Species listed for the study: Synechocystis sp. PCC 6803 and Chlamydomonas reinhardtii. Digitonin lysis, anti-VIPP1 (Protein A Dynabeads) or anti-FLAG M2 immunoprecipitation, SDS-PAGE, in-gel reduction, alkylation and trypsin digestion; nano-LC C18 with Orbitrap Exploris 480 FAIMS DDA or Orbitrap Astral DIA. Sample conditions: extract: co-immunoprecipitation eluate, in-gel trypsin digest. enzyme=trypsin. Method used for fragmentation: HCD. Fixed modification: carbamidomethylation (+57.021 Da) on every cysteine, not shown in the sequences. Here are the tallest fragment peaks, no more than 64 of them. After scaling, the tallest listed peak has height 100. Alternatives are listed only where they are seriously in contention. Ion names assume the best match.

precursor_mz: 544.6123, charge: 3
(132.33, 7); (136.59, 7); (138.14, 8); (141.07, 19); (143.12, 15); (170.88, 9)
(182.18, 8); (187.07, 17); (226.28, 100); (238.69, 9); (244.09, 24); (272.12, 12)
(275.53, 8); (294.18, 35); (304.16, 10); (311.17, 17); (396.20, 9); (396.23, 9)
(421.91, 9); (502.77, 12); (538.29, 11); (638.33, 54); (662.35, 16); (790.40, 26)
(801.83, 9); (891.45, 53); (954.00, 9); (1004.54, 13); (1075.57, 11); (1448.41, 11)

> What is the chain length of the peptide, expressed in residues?
15 residues long.

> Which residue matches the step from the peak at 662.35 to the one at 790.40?
The separation is 128.05, consistent with glutamine (Q) at residue mass 128.06.

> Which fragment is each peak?
304.16 -> y2, 662.35 -> y5, 790.40 -> y6, 891.45 -> y7, 1004.54 -> y8, 502.77 -> y8^2, 1075.57 -> y9, 538.29 -> y9^2, 638.33 -> y11^2, 187.07 -> b2, 244.09 -> b3, 272.12 -> internal EAA

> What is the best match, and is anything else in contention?
* ADGLEAALTQTKEER (confidence 0.99)